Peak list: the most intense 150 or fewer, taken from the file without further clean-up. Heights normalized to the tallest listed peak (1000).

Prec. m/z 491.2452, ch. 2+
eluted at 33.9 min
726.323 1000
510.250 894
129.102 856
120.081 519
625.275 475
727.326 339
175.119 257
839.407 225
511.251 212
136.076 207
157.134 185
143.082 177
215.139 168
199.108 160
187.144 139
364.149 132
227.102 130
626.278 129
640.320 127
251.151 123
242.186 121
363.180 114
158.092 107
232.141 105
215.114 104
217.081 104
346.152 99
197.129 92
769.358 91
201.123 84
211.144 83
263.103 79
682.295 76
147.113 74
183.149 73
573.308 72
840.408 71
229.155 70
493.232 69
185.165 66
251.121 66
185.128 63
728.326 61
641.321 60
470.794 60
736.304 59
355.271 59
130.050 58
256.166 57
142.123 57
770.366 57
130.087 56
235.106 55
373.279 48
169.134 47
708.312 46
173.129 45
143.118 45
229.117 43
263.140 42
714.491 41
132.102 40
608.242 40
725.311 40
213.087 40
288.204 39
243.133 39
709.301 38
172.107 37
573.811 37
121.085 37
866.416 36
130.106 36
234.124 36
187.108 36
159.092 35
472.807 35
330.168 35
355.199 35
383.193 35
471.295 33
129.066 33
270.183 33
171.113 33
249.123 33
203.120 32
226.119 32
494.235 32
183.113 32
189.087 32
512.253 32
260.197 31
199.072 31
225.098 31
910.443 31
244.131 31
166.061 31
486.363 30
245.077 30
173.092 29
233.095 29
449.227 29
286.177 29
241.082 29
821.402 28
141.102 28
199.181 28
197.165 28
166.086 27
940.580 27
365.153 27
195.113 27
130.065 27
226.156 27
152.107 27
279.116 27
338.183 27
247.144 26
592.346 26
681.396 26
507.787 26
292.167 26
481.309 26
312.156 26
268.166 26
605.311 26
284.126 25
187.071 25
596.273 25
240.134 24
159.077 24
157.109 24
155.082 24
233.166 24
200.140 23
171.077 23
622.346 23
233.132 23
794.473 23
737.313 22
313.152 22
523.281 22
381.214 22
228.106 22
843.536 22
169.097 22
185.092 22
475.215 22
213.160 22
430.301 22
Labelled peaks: 120.08 imm F | 121.09 imm F+i | 143.08 b2 | 157.11 y1-H2O | 157.13 internal AI-CO | 158.09 y1-NH3 | 175.12 y1 | 185.13 internal AI | 187.14 internal IT-CO | 189.09 internal TD-CO | 197.13 internal IT-H2O | 199.07 internal TD-H2O | 215.11 y2-NH3 | 215.14 internal IT | 217.08 internal TD | 232.14 y2 | 235.11 internal DF-CO | 251.12 internal FM-CO | 256.17 b3 | 263.10 internal DF | 268.17 internal AIT-H2O | 279.12 internal FM | 286.18 internal AIT | 312.16 internal ITD-H2O | 330.17 internal ITD | 346.15 y3-NH3 | 363.18 y3 | 364.15 internal TDF | 365.15 internal TDF+i | 510.25 y4 | 511.25 y4+i | 512.25 y4+2i | 625.28 y5 | 626.28 y5+i | 708.31 y6-H2O | 709.30 y6-NH3 | 726.32 y6 | 727.33 y6+i | 728.33 y6+2i | 821.40 y7-H2O | 839.41 y7 | 840.41 y7+i | 910.44 y8
Candidate sequences: {"AAITDFMGR": "99%"}
Intensity explained: 54%; Bond coverage: 8 of 8; From protein: Allergen (AA0117_g257, A0A177DTM5); Position in protein: 6-14; Neutral mass: 980.476 Da; Order not shown by the fragments: none

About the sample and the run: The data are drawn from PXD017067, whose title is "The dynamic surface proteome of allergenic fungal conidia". The sample: organism: Alternaria alternata; material: resting conidia. Peptides were generated by digestion with trypsin. Acquired on Q Exactive.